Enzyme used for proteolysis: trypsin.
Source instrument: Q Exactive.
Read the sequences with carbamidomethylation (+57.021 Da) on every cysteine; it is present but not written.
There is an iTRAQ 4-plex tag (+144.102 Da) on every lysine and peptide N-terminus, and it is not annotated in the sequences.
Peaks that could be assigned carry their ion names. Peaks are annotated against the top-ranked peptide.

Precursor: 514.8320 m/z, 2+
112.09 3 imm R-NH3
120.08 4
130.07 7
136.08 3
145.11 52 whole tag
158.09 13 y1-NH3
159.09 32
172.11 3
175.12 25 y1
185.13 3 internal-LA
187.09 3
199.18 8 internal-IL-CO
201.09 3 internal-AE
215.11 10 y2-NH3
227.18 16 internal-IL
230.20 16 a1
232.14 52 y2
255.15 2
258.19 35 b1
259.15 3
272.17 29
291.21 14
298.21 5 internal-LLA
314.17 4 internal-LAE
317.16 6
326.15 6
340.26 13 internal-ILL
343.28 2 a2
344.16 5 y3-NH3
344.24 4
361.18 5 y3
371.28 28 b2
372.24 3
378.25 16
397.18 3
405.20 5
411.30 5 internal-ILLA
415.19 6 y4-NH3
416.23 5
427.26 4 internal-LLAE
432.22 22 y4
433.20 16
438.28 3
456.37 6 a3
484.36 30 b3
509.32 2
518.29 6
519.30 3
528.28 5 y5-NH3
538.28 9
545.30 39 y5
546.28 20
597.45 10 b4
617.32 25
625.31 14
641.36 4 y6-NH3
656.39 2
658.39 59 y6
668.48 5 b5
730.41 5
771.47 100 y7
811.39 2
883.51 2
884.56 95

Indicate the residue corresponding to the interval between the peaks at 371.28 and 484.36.
Measured gap 113.08 versus residue mass 113.08: a match to leucine or isoleucine (L/I).

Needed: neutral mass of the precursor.
Multiplying (m/z − 1.00728) by 2 gives a neutral mass of 1027.649 Da.

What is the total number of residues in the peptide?
It contains 8 residues.

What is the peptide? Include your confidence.
IILLAEGR
ID confidence: confident